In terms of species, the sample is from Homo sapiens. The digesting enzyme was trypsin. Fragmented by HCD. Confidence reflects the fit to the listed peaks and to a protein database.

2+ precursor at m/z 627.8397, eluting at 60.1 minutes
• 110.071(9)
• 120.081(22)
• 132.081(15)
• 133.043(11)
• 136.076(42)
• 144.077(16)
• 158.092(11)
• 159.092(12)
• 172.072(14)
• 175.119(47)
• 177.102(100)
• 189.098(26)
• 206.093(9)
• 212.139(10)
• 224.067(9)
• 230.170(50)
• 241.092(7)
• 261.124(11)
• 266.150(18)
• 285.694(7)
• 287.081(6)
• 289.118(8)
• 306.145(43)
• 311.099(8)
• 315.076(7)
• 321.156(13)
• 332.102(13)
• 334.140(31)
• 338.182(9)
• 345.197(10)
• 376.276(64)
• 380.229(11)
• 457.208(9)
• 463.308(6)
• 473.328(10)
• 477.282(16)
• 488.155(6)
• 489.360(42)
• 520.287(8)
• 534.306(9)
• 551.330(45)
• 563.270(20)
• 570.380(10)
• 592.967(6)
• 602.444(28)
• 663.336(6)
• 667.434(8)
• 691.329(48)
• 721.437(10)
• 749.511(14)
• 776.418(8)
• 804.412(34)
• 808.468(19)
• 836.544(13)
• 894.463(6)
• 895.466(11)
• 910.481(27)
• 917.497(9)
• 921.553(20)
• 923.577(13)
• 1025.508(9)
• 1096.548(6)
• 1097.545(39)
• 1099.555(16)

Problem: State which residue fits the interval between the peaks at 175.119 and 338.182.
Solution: A residue mass of 163.063, that of tyrosine (Y), matches the observed gap of 163.063.

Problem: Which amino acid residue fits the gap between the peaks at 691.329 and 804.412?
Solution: A difference of 113.083 is observed; it matches leucine or isoleucine (L/I), residue mass 113.084.

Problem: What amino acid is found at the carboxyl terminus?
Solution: Arginine, symbol R.

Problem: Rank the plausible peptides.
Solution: [+229.1629]-DSMQLIYR (confidence 0.99)

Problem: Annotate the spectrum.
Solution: 136.076 = immonium Y; 158.092 = y1-NH3; 175.119 = y1; 230.170 = cleaved tag; 321.156 = y2-NH3; 338.182 = y2; 345.197 = b1; 563.270 = b3; 663.336 = a4; 691.329 = b4; 776.418 = a5; 804.412 = b5; 910.481 = y7; 917.497 = b6

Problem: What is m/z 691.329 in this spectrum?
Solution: m/z: 691.329 | Ion: b4 | Description: the first 4 residues (DSMQ), charge 1+